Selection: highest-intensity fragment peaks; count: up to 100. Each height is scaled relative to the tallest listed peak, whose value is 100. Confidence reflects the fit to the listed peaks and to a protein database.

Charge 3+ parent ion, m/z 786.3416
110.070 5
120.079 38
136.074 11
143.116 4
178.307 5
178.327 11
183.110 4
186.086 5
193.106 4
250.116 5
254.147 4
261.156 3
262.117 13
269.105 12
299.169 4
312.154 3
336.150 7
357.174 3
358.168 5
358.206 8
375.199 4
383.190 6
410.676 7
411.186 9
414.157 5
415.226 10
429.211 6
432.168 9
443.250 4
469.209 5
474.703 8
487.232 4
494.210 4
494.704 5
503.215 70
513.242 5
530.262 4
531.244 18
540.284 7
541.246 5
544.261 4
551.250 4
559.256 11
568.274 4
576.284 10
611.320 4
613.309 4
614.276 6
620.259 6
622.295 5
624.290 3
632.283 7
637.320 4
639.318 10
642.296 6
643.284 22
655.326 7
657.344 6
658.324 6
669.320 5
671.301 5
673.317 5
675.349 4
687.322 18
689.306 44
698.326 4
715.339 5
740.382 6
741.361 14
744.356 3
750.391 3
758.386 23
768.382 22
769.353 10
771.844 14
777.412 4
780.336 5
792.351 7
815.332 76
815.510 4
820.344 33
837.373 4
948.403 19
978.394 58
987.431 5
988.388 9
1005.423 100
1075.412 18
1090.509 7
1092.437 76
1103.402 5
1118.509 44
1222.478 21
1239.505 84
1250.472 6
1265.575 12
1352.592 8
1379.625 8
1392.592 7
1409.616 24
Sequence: HMYVTGMQGLFNYGDC[+125.0477]GPNK (99%)
Formula: C103H149N27O31S3
Calculated monoisotopic mass: 2356.0075 Da
Mass error: -1.9 ppm
Explained intensity: 72%
Bond coverage: 15 of 19
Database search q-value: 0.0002
Observed mass: 2356.003 Da
Termini: one end was not made by the enzyme
Assignments:
1005.423  b9
1239.505  y10
1092.437  y9
815.332  y7
503.215  b9++
978.394  y8
1118.509  b10
689.306  b6
120.079  imm(F)
820.344  b7
1409.616  y12
643.284  y5
1222.478  y10-NH3
948.403  b8
1075.412  y9-NH3
771.844  b13++
262.117  FN internal
1265.575  b11
269.105  b2
136.074  imm(Y)
415.226  y4
432.168  b3
1379.625  b12
358.206  y3
1352.592  y11
474.703  b8++
410.676  b7++
1090.509  a10
336.150  b6-H2O++
632.283  b5
792.351  a7
1392.592  y12-NH3
620.259  y10++
614.276  b5-H2O
186.086  QG internal
780.336  parent-H2O+++
671.301  b6-H2O
110.070  imm(H)
494.704  b9-NH3++
414.157  b3-H2O
494.210  b9-H2O++
299.169  QGL internal
551.250  b10-NH3++
375.199  LFN internal
261.156  y2
624.290  b11-H2O++

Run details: The study's record names Yarrowia lipolytica and Rhodotorula toruloides. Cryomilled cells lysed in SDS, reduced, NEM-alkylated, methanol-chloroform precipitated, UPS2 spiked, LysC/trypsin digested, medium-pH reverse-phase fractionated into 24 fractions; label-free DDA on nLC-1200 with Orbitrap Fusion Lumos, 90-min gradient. Enzymatic digestion was performed using trypsin. Fragmentation = HCD.